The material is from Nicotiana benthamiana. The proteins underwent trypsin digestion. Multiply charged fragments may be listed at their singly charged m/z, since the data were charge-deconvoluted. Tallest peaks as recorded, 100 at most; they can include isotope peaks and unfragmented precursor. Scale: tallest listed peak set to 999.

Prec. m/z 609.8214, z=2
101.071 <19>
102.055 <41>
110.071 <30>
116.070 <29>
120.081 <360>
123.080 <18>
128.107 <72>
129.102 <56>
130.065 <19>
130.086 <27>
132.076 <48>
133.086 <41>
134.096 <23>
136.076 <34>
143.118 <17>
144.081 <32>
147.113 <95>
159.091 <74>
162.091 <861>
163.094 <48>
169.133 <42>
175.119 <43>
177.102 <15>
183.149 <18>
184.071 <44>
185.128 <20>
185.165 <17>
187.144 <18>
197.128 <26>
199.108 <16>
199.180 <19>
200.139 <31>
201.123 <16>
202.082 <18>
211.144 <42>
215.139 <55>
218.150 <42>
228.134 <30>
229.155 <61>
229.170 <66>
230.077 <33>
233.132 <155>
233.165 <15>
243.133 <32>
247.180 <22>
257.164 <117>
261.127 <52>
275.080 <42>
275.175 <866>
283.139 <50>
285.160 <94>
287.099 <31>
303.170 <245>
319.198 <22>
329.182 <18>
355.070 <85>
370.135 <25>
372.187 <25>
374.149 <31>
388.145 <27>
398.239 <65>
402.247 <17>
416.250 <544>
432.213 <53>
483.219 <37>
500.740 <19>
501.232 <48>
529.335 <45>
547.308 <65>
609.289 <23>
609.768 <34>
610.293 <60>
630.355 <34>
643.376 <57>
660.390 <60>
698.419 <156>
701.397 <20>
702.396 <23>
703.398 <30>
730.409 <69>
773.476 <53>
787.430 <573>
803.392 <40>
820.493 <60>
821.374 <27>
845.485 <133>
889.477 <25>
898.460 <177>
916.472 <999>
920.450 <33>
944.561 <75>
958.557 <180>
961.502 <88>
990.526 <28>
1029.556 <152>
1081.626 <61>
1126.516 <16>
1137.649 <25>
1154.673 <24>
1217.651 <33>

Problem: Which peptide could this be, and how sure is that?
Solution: (+42.01)-FLEGSNLPTAK, probability 85%

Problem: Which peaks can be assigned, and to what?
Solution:
916.472 → y9
275.175 → a2
162.091 → a1
787.430 → y8
416.250 → y4
120.081 → imm(F)
303.170 → b2
898.460 → y9-H2O
1029.556 → y10
147.113 → y1
285.160 → b2-H2O
730.409 → y7
398.239 → y4-H2O
643.376 → y6
129.102 → y1-H2O
215.139 → internal-LE-CO
432.213 → b3
163.094 → a1 iso1
529.335 → y5
184.071 → internal-SN-H2O
211.144 → internal-LP
218.150 → y2
102.055 → imm(E)
803.392 → b7
243.133 → internal-LE
200.139 → y2-H2O
228.134 → internal-NL
388.145 → internal-EGSN
130.086 → y1-NH3
372.187 → internal-GSNL
319.198 → y3
183.149 → internal-LP-CO
202.082 → internal-SN
199.108 → internal-PT
201.123 → y2-NH3

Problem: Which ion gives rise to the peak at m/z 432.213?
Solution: It is b3 at m/z 432.213: the first 3 residues (FLE), charge 1+.